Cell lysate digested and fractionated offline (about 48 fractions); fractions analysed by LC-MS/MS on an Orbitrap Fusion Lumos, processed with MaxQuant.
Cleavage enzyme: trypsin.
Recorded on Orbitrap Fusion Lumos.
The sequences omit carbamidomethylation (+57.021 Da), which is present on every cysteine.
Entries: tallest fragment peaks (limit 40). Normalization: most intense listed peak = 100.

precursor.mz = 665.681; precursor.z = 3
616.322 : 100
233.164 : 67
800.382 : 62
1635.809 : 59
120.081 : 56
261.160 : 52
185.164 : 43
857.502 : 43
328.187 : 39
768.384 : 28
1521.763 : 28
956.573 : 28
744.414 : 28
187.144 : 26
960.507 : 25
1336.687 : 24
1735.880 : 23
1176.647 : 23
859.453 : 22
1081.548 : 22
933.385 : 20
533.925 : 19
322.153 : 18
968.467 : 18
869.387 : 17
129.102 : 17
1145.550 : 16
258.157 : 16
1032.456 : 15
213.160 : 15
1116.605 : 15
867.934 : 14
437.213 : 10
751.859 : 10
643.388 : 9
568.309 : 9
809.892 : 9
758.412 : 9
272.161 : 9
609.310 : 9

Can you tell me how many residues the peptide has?
17 amino acid residues.

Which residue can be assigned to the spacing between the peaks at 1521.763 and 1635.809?
The interval measures 114.046 and matches asparagine (N), residue mass 114.043.

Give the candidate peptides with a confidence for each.
FLVNGQCGYVLKPACLR
P(correct): 0.99

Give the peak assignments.
imm(F)	120.08
internal LV-CO	185.16
internal LV	213.16
a2	233.16
b2	261.16
y5	616.32
y6	744.41
y14-NH3++	809.89
y7	857.50
y15++	867.93
y8	956.57
y10	1176.65
y11	1336.69
y13	1521.76
y14	1635.81

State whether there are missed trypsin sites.
No missed cleavages.

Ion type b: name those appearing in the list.
b2.